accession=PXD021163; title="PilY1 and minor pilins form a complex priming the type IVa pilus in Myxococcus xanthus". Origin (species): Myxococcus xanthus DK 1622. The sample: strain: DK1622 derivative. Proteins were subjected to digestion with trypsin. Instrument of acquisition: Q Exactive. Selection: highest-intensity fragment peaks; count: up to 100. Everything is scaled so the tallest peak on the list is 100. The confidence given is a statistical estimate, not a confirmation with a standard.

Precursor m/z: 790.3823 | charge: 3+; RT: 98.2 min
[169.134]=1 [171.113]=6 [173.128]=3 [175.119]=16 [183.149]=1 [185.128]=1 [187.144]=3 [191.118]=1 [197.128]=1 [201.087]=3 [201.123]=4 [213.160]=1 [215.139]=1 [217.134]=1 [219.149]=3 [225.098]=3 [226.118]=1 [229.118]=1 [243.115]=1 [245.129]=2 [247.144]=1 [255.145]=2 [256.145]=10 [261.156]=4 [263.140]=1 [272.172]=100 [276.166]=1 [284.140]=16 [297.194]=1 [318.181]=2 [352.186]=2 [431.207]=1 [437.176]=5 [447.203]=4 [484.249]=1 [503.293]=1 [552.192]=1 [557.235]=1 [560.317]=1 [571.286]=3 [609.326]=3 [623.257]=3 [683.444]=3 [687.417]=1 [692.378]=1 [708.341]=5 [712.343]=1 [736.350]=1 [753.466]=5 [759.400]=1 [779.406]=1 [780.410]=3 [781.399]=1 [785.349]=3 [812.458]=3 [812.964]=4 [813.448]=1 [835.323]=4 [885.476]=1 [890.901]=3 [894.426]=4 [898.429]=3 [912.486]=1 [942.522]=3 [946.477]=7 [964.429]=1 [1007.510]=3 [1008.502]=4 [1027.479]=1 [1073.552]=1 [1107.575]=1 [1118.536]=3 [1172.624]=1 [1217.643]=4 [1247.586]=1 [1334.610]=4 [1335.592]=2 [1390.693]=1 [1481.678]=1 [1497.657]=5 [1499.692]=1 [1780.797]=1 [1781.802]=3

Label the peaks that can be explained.
175.119,y1 +R
272.172,y2 +P
484.249,y4 +PD
571.286,y5 +S
708.341,y6 +H
894.426,y7 +W
1007.510,y8 +L
1217.643,y10 +PI
609.326,y10++
171.113,b2 +GI
318.181,b3 +F
255.145,y2-NH3
217.134,internal-FP-CO
225.098,internal-HS
245.129,internal-FP
256.145,internal-PW-CO
284.140,internal-PW
431.207,internal-FPW
437.176,internal-HSPD
447.203,internal-PWY

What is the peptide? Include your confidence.
1. GIFPWYSEGDPILWHSPDPR (99%)

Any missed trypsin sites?
No.

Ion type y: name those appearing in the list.
y1, y2, y4, y5, y6, y7, y8 and y10.

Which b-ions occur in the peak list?
b2 and b3.